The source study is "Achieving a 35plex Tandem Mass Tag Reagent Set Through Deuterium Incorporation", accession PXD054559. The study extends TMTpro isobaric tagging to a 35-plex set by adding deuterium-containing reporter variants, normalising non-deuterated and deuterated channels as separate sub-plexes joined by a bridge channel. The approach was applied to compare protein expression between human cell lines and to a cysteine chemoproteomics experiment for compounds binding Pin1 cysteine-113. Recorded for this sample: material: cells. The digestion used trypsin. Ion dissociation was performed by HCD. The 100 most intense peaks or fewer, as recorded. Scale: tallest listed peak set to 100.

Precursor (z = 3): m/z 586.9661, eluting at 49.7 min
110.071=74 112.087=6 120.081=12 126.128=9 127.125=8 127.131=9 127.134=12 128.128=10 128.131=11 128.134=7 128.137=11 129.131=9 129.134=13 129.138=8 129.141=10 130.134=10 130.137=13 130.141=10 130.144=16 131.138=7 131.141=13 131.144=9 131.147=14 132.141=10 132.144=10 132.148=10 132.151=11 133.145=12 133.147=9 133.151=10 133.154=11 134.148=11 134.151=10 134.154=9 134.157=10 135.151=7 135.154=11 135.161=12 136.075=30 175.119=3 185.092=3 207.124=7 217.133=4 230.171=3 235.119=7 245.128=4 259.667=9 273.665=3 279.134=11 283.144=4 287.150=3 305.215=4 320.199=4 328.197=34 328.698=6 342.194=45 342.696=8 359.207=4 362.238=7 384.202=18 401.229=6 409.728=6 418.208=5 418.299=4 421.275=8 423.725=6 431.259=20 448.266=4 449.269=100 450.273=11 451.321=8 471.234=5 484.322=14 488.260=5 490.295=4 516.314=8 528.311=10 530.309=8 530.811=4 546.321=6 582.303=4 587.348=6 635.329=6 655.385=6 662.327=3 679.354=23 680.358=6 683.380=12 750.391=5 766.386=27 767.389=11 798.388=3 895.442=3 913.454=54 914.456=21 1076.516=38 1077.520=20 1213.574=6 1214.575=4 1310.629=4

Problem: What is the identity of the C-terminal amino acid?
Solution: Y, tyrosine.

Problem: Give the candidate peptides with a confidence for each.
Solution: [TMTpro]-GSPHYFSPFRPY
Est. probability: 90%

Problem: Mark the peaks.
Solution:
y2 +PY: 279.134
y4 +FR: 582.303
y5 +P: 679.354
y6 +S: 766.386
y7 +F: 913.454
y8 +Y: 1076.516
y9 +H: 1213.574
y10 +P: 1310.629
b1 +[TMTpro]-G: 362.238
b2 +S: 449.269
b3 +P: 546.321
b4 +H: 683.380
b4^2: 342.194
b5^2 +Y: 423.725
y3-17: 418.208
y4-17^2: 283.144
y5-17: 662.327
y7-18: 895.442
b2-18: 431.259
b3-18: 528.311
a2: 421.275
a4: 655.385
int. SP: 185.092
int. PH-28: 207.124
int. PF-28: 217.133
int. PH: 235.119
int. PF: 245.128
int. PFR: 401.229
int. SPFR: 488.260
imm. H: 110.071
imm. R-17: 112.087
imm. F: 120.081
imm. Y: 136.075
intact tag: 305.215
reporter: 126.128
reporter: 127.125
reporter: 127.131
reporter: 127.134
reporter: 128.128
reporter: 128.131
reporter: 128.134
reporter: 128.137
reporter: 129.131
reporter: 129.134
reporter: 129.138
reporter: 129.141
reporter: 130.134
reporter: 130.137
reporter: 130.141
reporter: 130.144
reporter: 131.138
reporter: 131.141
reporter: 131.144
reporter: 131.147
reporter: 132.141
reporter: 132.144
reporter: 132.148
reporter: 132.151
reporter: 133.145
reporter: 133.147
reporter: 133.151
reporter: 133.154
reporter: 134.148
reporter: 134.151
reporter: 134.154
reporter: 134.157
reporter: 135.151
reporter: 135.154
reporter: 135.161
b4^2 M+1: 342.696
b2 M+1: 450.273
y5 M+1: 680.358
y6 M+1: 767.389
y7 M+1: 914.456
y8 M+1: 1077.520
y9 M+1: 1214.575

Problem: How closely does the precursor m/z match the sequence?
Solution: The expected m/z is 586.9690, making the error -4.9 ppm.

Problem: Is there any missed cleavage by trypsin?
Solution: It has none.

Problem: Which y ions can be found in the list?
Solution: y2, y4, y5, y6, y7, y8, y9 and y10.